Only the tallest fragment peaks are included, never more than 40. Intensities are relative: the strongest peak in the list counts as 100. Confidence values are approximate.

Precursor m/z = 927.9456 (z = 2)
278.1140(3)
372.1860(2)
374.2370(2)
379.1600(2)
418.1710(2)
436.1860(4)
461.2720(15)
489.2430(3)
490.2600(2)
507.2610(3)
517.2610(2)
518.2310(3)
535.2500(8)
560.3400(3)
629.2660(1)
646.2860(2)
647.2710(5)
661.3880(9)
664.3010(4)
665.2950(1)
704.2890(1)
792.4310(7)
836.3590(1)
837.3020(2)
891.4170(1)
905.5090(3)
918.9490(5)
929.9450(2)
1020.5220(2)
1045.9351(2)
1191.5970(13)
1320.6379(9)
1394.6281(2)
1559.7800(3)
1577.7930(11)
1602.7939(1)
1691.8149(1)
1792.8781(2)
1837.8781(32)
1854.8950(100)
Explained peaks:
374.2370 y3+ +QVK
461.2720 y4+ +S
560.3400 y5+ +V
661.3880 y6+ +T
792.4310 y7+ +M
905.5090 y8+ +L
1020.5220 y9+ +D
1191.5970 y11+ +GN
1320.6379 y12+ +E
1577.7930 y15+ +TGV
1691.8149 y16+ +N
278.1140 b2+ +YN
379.1600 b3+ +T
436.1860 b4+ +G
535.2500 b5+ +V
664.3010 b6+ +E
1394.6281 b13+
1559.7800 y15-H2O+
418.1710 b4-H2O+
518.2310 b5-NH3+
646.2860 b6-H2O+
647.2710 b6-NH3+
704.2890 b7-NH3+
918.9490 precursor-H2O++
1854.8950 precursor+
372.1860 int. NTGV
Assignment: YNTGVEGNDLMTVSQVK
Match confidence: high, 99%
Competing matches: none
Mods: none
Backbone bonds with an ion: 13 of 16
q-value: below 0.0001
Source protein: Biotin synthase (bioB, A5FLT1)
Position in protein: 68-84
Organism: Flavobacterium johnsoniae
Stretches of unproven order: G7-N8, Q15-K17

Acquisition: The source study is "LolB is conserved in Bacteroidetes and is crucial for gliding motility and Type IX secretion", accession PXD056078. Sample from Flavobacterium johnsoniae. The proteins had been digested by trypsin. Measured on timsTOF Pro.